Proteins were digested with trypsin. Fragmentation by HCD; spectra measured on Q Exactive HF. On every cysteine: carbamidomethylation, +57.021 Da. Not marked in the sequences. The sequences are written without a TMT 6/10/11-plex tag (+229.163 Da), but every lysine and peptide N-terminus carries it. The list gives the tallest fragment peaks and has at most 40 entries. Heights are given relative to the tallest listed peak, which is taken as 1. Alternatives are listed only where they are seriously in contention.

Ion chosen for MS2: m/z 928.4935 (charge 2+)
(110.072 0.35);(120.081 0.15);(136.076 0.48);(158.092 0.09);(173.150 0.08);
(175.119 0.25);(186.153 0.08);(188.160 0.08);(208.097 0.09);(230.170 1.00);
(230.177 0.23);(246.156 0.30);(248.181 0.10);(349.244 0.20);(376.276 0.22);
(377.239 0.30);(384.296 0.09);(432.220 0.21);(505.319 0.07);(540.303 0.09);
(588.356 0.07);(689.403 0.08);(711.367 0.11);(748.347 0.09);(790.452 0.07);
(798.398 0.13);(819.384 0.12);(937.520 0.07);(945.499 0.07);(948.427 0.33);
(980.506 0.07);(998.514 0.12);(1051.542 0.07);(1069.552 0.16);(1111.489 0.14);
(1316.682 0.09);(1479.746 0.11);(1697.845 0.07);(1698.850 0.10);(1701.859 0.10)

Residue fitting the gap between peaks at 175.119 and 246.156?
Gap: 71.037 | Match: alanine (A) | Residue mass: 71.037

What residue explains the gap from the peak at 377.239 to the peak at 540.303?
The gap equals 163.064 and corresponds to tyrosine (Y), which has a residue mass of 163.063.

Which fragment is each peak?
* 120.081 = imm. F
* 136.076 = imm. Y
* 158.092 = y1-NH3
* 175.119 = y1
* 230.170 = whole tag
* 246.156 = y2
* 349.244 = a1
* 377.239 = b1
* 432.220 = y4
* 540.303 = b2
* 711.367 = b4
* 798.398 = b5
* 945.499 = y9
* 980.506 = b7-H2O
* 998.514 = b7
* 1051.542 = b8-H2O
* 1069.552 = b8
* 1316.682 = y13
* 1479.746 = y14

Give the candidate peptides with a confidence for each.
FYGNSLSAILEGEAR
Confidence: very high

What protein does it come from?
Oxysterol-binding protein-related protein 8 (OSBPL8, Q9BZF1), residues 542 to 556.

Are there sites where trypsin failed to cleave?
Missed sites: 0.